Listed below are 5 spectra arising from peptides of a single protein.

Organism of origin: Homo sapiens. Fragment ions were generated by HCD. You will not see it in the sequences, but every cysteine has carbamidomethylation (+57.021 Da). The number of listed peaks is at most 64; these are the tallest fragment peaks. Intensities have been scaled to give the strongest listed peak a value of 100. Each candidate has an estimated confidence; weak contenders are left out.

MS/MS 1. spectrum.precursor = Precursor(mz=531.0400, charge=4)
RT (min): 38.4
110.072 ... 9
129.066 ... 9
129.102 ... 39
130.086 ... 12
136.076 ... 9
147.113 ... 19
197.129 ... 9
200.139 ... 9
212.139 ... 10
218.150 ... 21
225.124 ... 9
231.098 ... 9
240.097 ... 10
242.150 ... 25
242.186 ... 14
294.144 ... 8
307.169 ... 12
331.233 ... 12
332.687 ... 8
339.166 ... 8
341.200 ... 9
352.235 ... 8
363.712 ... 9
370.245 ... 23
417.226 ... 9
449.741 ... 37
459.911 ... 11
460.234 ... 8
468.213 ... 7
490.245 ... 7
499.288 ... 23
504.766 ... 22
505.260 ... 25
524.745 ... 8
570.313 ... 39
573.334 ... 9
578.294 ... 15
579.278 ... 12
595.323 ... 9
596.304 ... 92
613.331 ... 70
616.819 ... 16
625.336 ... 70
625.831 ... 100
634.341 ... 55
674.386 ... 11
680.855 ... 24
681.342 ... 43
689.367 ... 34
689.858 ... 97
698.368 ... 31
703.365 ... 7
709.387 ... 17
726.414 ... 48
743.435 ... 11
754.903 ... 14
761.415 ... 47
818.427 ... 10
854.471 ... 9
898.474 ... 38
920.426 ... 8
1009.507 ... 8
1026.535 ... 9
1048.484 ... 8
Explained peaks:
ion	m/z
y1	147.113
y2	218.150
y3	331.233
y5	573.334
y6	674.386
y7	761.415
y8	898.474
y8^2	449.741
y9	1026.535
y10^2	570.313
y11^2	634.341
y12^2	698.368
y13^2	754.903
b2	242.186
b3	370.245
b4	499.288
b5	613.331
b5^2	307.169
b6	726.414
b6^2	363.712
b7	854.471
y1-H2O	129.102
y1-NH3	130.086
y2-H2O	200.139
y9-NH3	1009.507
y9-H2O^2	504.766
y9-NH3^2	505.260
y11-H2O^2	625.336
y11-NH3^2	625.831
y12-H2O^2	689.367
y12-NH3^2	689.858
b3-H2O	352.235
b5-H2O	595.323
b5-NH3	596.304
b6-NH3	709.387
LQ internal	242.150
imm(H)	110.072
Sequence: KLQENLQQLQHSTNQLAK
Assignment confidence: 99%
Next best: none in contention

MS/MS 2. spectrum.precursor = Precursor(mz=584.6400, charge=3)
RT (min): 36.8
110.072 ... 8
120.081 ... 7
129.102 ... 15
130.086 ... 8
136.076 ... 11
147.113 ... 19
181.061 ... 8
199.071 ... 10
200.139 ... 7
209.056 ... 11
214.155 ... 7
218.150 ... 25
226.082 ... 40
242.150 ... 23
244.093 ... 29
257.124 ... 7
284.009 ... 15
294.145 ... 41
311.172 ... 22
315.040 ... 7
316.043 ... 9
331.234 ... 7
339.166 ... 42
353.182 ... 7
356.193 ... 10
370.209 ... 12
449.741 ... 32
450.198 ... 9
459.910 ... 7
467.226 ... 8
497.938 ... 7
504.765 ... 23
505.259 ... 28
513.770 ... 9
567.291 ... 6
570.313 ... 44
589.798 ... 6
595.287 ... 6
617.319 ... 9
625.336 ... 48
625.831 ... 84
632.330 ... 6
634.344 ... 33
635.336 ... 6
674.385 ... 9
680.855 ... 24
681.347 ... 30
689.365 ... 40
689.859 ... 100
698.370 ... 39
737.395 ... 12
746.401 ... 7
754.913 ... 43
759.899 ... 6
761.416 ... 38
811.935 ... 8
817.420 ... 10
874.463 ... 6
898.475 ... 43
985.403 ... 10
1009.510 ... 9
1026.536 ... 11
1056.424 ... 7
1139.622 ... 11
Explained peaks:
ion	m/z
y1	147.113
y2	218.150
y3	331.234
y6	674.385
y7	761.416
y8	898.475
y8^2	449.741
y9	1026.536
y9^2	513.770
y10	1139.622
y10^2	570.313
y11^2	634.344
y12^2	698.370
y13^2	754.913
y14^2	811.935
b2	244.093
y1-H2O	129.102
y1-NH3	130.086
y2-H2O	200.139
y9-NH3	1009.510
y9-H2O^2	504.765
y9-NH3^2	505.259
y11-H2O^2	625.336
y11-NH3^2	625.831
y12-H2O^2	689.365
y12-NH3^2	689.859
y13-NH3^2	746.401
b2-H2O	226.082
b3-H2O	339.166
b4-H2O	467.226
b5-H2O	595.287
LQ-CO internal	214.155
LQ internal	242.150
QQ internal	257.124
NLQ internal	356.193
LQQ internal	370.209
imm(H)	110.072
Sequence: ENLQQLQHSTNQLAK
Assignment confidence: 99%
Next best: none in contention

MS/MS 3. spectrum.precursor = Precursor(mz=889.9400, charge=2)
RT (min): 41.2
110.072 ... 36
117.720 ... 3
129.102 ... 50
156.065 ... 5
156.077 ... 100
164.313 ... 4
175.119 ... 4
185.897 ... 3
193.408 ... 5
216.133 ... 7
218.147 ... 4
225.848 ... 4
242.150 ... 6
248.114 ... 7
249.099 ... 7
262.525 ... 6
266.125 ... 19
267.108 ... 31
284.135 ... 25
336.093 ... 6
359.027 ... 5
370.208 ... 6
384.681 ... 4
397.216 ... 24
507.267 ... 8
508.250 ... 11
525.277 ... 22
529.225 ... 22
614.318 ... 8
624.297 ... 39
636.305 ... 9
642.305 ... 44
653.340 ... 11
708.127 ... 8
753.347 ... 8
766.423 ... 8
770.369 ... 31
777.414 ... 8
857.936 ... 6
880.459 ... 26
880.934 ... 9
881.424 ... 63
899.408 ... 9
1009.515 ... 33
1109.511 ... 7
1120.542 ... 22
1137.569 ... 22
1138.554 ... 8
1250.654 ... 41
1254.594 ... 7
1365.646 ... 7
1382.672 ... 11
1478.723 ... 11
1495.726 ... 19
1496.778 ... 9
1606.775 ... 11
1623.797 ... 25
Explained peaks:
ion	m/z
y1	156.077
y2	284.135
y3	397.216
y4	525.277
y5	653.340
y6	766.423
y7	880.459
y8	1009.515
y9	1137.569
y10	1250.654
b5	529.225
b6	642.305
b7	770.369
b8	899.408
b11	1254.594
b12	1382.672
b13	1495.726
b14	1623.797
y2-H2O	266.125
y2-NH3	267.108
y4-H2O	507.267
y4-NH3	508.250
y5-NH3	636.305
y9-NH3	1120.542
b6-H2O	624.297
b7-NH3	753.347
b10-NH3	1109.511
b12-NH3	1365.646
b13-NH3	1478.723
b14-NH3	1606.775
a6	614.318
prec-H2O^2	880.934
prec-NH3^2	881.424
SK internal	216.133
LQ internal	242.150
LQQ internal	370.208
imm(H)	110.072
Sequence: [Gln->pyro-Glu]-QDSSKLQENLQQLQH
Assignment confidence: 99%
Next best: none in contention

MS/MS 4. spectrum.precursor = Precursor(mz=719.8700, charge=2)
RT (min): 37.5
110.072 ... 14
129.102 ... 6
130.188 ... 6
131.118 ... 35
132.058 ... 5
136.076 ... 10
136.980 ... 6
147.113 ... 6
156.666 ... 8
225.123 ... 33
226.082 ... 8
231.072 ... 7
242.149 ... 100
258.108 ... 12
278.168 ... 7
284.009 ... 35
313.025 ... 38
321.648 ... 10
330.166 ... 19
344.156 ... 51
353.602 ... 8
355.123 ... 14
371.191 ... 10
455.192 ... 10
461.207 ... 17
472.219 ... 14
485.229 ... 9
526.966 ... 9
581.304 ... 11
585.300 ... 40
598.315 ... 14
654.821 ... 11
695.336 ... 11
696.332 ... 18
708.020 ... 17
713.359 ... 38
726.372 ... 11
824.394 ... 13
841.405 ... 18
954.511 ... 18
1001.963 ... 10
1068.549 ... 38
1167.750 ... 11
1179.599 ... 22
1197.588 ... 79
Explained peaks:
ion	m/z
y3	344.156
y4	472.219
y5	585.300
y6	713.359
y7	841.405
y8	954.511
y9	1068.549
y10	1197.588
b2	242.149
b3	371.191
b4	485.229
b5	598.315
b6	726.372
y4-NH3	455.192
y6-H2O	695.336
y6-NH3	696.332
y7-NH3	824.394
y11-NH3^2	654.821
b2-NH3	225.123
b5-NH3	581.304
QE internal	258.108
imm(H)	110.072
Sequence: LQENLQQLQHST
Assignment confidence: 99%
Next best: none in contention

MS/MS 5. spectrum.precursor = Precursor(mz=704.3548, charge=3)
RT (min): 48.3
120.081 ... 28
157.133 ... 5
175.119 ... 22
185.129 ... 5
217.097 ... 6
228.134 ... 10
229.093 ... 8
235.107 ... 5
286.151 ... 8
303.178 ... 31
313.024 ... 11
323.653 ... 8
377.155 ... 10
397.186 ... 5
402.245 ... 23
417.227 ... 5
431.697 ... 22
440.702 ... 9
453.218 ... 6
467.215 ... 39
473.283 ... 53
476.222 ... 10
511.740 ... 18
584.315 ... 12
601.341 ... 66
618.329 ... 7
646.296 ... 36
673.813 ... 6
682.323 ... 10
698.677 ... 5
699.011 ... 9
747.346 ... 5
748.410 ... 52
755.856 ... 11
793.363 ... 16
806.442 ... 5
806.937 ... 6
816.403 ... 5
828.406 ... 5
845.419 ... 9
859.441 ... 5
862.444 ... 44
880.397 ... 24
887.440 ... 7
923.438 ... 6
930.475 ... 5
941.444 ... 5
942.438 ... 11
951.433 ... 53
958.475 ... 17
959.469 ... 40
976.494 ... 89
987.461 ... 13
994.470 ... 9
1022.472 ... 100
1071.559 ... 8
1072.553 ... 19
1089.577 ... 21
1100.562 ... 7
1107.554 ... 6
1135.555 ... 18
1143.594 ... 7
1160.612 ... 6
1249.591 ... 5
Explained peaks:
ion	m/z
y1	175.119
y2	303.178
y3	402.245
y4	473.283
y5	601.341
y6	748.410
y7	862.444
y8	976.494
y9	1089.577
y10	1160.612
b3	417.227
b5	646.296
b5^2	323.653
b6	793.363
b6^2	397.186
b7	880.397
b7^2	440.702
b8	951.433
b8^2	476.222
b9	1022.472
b9^2	511.740
b10	1135.555
b11	1249.591
b12^2	682.323
b13^2	755.856
y2-NH3	286.151
y5-NH3	584.315
y7-NH3	845.419
y8-NH3	959.469
y9-NH3	1072.553
y10-NH3	1143.594
b7-CH4SO	816.403
b7-H2O^2	431.697
b8-CH4SO	887.440
b8-H2O^2	467.215
b9-CH4SO	958.475
b10-CH4SO	1071.559
b12-NH3^2	673.813
b13-NH3^2	747.346
a8	923.438
a9	994.470
a10	1107.554
prec-NH3^3	698.677
AL-CO internal	157.133
AL internal	185.129
FS-H2O internal	217.097
LN internal	228.134
NN internal	229.093
FS internal	235.107
imm(F)	120.081
prec-NH3^3 M+1	699.011
Sequence: RLM[Oxidation]NDFSAALNNFQAVQR
Assignment confidence: 99%
Next best: none in contention

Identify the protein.
Syntaxin-12 (STX12, Q86Y82).

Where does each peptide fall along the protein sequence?
QDSSKLQENLQQLQH (54-68), KLQENLQQLQHSTNQLAK (58-75), LQENLQQLQHST (59-70), ENLQQLQHSTNQLAK (61-75), RLMNDFSAALNNFQAVQR (105-122).

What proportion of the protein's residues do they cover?
They cover 14% of the protein, 40 of its 276 residues.